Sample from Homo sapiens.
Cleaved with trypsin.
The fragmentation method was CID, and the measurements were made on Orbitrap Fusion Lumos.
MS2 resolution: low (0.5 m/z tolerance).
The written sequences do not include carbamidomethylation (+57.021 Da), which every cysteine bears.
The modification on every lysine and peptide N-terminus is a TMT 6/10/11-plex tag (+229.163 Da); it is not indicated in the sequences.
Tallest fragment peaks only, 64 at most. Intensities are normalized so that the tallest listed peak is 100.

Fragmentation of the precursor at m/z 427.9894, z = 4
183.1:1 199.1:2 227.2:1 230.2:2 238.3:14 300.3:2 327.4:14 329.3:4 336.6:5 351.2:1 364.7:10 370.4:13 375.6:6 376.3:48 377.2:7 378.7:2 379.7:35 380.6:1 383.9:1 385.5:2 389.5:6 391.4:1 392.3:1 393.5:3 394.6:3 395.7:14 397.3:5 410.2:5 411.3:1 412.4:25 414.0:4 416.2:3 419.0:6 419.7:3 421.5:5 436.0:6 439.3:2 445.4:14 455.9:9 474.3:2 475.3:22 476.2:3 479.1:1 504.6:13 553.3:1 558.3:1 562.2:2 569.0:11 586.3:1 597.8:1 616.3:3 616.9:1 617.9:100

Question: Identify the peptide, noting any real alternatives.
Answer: {"ADVGRLS[Phospho]PEVK": "near certain, 99%"}

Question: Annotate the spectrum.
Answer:
y2^2	238.3
b5^2	364.7
y1	376.3
y1 isotope	377.2
b6-H2O^2	412.4
b2	416.2
b6^2	421.5
b7-H3PO4^2	455.9
y2	475.3
y2 isotope	476.2
b7^2 or b8-H3PO4^2	504.6
b9-H3PO4^2	569.0
b9^2	617.9

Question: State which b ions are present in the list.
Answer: b2, b5, b6 and b9.